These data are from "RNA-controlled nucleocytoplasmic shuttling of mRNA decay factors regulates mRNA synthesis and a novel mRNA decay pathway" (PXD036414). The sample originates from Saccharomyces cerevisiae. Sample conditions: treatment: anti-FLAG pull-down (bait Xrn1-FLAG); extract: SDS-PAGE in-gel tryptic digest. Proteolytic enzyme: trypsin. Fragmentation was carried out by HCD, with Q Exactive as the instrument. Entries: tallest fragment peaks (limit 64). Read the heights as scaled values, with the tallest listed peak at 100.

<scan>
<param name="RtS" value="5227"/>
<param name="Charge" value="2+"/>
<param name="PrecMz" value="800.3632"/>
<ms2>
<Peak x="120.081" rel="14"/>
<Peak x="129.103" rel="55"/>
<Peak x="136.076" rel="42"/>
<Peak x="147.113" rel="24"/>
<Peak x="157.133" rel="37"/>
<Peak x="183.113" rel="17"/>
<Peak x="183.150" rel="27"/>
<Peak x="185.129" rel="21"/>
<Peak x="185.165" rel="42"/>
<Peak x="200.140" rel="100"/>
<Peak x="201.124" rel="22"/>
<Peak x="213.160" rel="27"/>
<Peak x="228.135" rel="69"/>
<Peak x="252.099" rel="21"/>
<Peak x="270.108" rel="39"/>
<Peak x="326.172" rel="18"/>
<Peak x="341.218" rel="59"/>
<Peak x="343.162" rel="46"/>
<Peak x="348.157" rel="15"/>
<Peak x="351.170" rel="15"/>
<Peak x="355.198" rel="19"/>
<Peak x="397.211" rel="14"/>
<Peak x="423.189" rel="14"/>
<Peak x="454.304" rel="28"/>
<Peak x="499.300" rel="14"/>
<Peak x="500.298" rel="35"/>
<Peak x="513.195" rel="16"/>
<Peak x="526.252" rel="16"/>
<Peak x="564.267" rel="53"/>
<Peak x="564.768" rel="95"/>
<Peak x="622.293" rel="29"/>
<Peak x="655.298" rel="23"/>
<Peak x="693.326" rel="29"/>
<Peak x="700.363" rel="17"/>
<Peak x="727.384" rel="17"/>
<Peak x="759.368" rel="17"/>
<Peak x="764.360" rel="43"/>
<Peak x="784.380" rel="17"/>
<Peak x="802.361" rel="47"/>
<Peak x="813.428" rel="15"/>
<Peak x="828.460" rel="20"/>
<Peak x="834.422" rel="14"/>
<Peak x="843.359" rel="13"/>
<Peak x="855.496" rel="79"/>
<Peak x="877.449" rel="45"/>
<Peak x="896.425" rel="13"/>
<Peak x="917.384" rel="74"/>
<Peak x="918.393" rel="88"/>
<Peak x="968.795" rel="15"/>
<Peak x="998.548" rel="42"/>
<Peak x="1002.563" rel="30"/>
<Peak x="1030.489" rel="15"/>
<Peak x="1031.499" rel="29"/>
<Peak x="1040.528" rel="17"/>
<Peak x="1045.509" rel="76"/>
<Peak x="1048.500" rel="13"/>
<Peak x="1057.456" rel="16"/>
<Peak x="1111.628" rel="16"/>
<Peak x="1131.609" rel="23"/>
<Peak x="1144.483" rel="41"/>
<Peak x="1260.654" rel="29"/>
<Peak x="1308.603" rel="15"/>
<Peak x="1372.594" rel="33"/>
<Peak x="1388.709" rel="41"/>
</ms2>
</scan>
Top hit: NIDLSDVEQYM[+15.9949]EK (99%)
Modifications: oxidation on M11
Elemental formula: C67H106N16O27S
Calculated mass: 1598.7134 Da
Error: -1.0 ppm
Bond coverage: 7 of 12
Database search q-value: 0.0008
Protein match: Ribosome biogenesis protein NOP53 (NOP53, Q12080)
Protein positions: 27-39
Precursor neutral mass: 1598.712 Da
Order not fixed by the main ion series: N1-I2, D6-V7, E8-Y10, M11-E12
Peak assignments: a2 (200.140); b2 (228.135); y1-H2O (129.103); b3 (343.162); Imm-Y (136.076); y9 (1144.483); y11 (1372.594); y1 (147.113); b5-NH3 (526.252); y8 (1057.456); y11-CH4SO (1308.603); y3 (423.189); y6 (843.359)